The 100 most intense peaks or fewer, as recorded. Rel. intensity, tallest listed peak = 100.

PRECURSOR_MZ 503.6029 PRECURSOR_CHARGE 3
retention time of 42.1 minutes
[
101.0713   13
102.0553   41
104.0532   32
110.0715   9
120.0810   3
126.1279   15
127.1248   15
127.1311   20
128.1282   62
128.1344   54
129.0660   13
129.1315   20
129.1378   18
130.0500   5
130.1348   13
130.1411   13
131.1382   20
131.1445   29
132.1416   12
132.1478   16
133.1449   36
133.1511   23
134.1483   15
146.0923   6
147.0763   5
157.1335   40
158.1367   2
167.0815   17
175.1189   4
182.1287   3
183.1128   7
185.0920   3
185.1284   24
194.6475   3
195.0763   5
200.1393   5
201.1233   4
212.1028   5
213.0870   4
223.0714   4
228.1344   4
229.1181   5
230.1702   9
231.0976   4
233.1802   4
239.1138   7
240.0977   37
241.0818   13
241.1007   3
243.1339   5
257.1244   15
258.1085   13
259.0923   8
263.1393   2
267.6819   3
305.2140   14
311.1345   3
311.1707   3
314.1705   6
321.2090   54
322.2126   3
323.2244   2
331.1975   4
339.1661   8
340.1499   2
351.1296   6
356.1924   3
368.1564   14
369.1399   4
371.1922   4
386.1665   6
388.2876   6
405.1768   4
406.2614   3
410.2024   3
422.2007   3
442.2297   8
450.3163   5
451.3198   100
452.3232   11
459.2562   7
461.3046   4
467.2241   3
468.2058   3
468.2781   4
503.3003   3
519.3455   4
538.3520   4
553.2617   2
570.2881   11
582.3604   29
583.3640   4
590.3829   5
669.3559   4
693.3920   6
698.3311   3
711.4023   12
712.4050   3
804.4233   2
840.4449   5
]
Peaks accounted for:
101.0713 → Imm-Q
102.0553 → Imm-E
104.0532 → Imm-M
126.1279 → tag reporter
127.1248 → tag reporter
127.1311 → tag reporter
128.1282 → tag reporter
128.1344 → tag reporter
129.1315 → tag reporter
129.1378 → tag reporter
130.1348 → tag reporter
130.1411 → tag reporter
131.1382 → tag reporter
131.1445 → tag reporter
132.1416 → tag reporter
132.1478 → tag reporter
133.1449 → tag reporter
133.1511 → tag reporter
134.1483 → tag reporter
157.1335 → a2
158.1367 → a2 isotope
185.1284 → b2
305.2140 → intact tag
314.1705 → b3
356.1924 → internal QQV
368.1564 → internal EQQ-18
371.1922 → internal LEQ
386.1665 → internal EQQ
442.2297 → b4
451.3198 → y1
452.3232 → y1 isotope
553.2617 → b5-17
570.2881 → b5
582.3604 → y2
583.3640 → y2 isotope
669.3559 → b6
693.3920 → y3-18
711.4023 → y3
712.4050 → y3 isotope
840.4449 → y4
Call: ALEQQVEEMK[+304.2071], probability 0.99
Modified residues: a TMTpro tag on K10
Chemical formula: C58[13C]7H110N14[15N]2O22S
Share of listed intensity explained: 67%
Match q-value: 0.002
Source protein: Myosin-9 (MYH9, P35579)
Position in protein: 1529-1538
Organism: Homo sapiens
Observed mass: 1507.787 Da
Order not shown by the fragments: A1-L2

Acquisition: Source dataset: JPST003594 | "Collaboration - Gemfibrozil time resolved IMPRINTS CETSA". The specimen is from Homo sapiens. Sample details: strain: PC3; fraction: 18. The protein sample was treated with trypsin for digestion. The fragmentation method was HCD, and the measurements were made on Q Exactive.